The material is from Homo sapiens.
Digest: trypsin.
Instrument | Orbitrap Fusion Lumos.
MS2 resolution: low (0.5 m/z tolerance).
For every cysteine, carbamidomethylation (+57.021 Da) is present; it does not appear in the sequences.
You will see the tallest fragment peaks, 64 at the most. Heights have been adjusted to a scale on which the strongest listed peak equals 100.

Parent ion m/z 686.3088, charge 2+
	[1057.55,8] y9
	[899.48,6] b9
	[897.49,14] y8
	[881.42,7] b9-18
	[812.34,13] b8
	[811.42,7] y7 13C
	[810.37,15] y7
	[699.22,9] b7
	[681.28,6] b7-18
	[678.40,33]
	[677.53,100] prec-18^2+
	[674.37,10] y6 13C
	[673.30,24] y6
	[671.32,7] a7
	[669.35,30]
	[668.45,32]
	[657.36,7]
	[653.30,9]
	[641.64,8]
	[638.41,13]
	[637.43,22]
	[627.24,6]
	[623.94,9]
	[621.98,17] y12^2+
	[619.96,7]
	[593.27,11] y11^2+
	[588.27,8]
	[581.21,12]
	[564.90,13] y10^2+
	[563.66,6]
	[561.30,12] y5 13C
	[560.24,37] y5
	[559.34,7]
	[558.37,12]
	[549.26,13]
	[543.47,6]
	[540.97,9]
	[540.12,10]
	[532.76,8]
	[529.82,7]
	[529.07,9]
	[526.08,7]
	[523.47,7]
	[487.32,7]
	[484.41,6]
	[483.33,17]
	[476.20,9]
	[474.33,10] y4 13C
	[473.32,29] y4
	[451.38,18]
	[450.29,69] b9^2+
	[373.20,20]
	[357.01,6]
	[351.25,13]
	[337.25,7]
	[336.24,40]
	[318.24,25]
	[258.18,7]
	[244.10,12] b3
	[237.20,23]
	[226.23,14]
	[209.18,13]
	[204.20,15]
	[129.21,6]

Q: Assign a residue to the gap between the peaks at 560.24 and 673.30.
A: The residue matching the gap of 113.06 is leucine or isoleucine (L/I), residue mass 113.08.

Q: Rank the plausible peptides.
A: EGGACSHLSPNSR (0.99)

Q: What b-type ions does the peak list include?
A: b3, b7, b8 and b9.

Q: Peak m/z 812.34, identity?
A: What appears at m/z 812.34 is b8, namely the first 8 residues (EGGACSHL), charge 1+.

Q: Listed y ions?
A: y4, y5, y6, y7, y8, y9, y10, y11 and y12.